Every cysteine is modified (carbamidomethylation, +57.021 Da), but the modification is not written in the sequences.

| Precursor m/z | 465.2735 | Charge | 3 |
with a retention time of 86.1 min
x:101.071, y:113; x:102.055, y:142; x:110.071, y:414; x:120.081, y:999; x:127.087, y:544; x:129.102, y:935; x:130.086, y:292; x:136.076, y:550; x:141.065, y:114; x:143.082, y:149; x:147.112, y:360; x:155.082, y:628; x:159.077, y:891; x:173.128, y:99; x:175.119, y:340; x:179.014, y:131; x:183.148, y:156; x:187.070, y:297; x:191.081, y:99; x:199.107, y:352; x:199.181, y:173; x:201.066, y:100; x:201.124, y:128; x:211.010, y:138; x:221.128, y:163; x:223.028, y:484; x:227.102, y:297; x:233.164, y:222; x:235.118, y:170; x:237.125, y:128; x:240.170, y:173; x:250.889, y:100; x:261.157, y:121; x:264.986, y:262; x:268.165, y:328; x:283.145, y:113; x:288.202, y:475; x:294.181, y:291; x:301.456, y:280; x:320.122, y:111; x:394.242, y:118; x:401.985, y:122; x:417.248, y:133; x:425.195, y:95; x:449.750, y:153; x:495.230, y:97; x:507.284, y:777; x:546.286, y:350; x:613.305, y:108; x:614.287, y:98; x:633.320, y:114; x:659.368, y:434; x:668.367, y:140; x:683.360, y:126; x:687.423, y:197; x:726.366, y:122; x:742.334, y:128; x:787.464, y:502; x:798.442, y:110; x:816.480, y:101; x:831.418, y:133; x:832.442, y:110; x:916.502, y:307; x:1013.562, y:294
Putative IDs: {"GPIIPEKIEELR": 0.99}
Formula: C63H108N16O19
Monoisotopic mass: 1392.7977 Da
Mass error: +0.7 ppm
Intensity explained: 35%
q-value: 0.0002
Residues whose order the peaks leave open: G1-P2
Fragment annotation:
102.055  Imm-E
127.087  a2
155.082  b2
175.119  y1
240.170  a3
268.165  b3
288.202  y2
394.242  y6²⁺
417.248  y3
449.750  y7-H2O²⁺
507.284  y8²⁺
546.286  y4
659.368  y5
726.366  internal PEKIEE
787.464  y6
916.502  y7
1013.562  y8

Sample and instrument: Organism: Sus scrofa domesticus. Protease: trypsin. Instrument: Q Exactive HF, HCD.